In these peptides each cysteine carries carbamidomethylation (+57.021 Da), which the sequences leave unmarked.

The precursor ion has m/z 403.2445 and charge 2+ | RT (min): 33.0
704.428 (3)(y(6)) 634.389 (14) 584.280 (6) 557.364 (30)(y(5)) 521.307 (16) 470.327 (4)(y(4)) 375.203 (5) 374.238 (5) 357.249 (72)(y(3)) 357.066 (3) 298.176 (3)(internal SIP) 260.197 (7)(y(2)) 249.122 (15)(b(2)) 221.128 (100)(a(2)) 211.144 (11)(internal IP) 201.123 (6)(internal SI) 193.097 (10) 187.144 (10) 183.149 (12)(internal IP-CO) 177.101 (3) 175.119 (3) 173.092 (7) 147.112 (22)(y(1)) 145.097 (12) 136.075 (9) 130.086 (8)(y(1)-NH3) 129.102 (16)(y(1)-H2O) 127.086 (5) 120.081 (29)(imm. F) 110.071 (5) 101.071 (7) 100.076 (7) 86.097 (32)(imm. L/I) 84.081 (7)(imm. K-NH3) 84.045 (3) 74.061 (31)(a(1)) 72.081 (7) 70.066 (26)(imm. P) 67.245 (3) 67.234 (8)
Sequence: TFSIPIK, 0.99
Modifications: none; Share of listed intensity explained: 74%; Bonds covered: 6 of 6; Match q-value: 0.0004; Organism: Nezara viridula

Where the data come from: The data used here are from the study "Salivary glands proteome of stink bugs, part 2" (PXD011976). Organism(s): Nezara viridula. Sample details: material: salivary glands; sex and stage: mature female; extract: soluble protein extract, trypsin digest. The peptides come from proteins digested with trypsin. Instrument = Q Exactive Plus.